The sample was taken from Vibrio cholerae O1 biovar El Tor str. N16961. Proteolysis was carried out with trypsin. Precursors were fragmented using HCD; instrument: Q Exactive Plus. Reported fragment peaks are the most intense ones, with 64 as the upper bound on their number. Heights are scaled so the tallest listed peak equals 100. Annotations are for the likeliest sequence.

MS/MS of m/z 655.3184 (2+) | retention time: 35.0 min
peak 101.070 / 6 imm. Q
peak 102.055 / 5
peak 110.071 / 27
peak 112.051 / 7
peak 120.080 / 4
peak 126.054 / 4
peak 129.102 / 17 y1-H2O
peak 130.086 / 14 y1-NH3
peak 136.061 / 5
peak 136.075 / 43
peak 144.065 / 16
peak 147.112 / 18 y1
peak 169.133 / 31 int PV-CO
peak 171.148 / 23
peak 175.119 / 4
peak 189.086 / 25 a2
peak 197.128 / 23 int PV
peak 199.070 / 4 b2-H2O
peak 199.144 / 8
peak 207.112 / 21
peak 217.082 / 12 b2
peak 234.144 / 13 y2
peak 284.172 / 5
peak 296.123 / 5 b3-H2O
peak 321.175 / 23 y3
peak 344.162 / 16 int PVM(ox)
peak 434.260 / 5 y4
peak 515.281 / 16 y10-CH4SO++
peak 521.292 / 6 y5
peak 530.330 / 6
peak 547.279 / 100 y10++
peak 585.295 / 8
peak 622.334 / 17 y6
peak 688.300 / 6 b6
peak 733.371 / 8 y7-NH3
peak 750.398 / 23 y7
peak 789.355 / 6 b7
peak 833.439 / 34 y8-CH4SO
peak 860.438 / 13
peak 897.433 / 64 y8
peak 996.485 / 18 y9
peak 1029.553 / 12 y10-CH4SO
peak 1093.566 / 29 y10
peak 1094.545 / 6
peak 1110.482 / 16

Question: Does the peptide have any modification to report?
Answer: Yes. Modification entry: oxidation on M5.

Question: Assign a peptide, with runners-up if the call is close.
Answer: DTPVM(ox)QTSISSK
Match probability: 0.99
Other possibilities: none close